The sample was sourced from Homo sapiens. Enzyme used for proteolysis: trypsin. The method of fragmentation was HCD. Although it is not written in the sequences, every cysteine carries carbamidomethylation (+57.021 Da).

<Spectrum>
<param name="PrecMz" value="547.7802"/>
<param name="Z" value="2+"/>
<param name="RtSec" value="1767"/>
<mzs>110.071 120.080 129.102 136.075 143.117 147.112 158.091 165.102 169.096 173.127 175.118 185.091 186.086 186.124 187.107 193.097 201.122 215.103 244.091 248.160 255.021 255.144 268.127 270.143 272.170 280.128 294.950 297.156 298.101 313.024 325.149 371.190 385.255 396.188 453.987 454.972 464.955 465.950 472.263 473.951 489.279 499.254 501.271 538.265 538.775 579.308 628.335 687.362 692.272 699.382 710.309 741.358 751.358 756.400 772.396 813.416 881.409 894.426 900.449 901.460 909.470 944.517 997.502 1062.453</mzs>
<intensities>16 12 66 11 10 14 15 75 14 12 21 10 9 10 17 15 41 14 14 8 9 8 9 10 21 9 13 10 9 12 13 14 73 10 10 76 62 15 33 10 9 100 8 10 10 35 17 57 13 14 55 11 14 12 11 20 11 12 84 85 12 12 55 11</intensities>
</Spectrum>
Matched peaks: y1 +R (175.12), y2 +P (272.17), y3 +L (385.26), y5 +QD (628.34), y6 +A (699.38), y7 +N (813.42), y8 +S (900.45), y9 +P (997.50), y9 2+ (499.25), b4 (396.19), b7 +AQD (710.31), y1-NH3 (158.09), y2-NH3 (255.14), p-H2O 2+ (538.78), y8 M+1 (901.46)
Likeliest peptide: PPSNAQDLPR
Est. probability: 99%
Modifications: none
Formula: C46H75N15O16
Monoisotopic mass: 1093.5516 Da
Precursor error: -5.3 ppm
Explained intensity: 39%
Protein's organism: Homo sapiens
Residues the ladder does not order: Q6-D7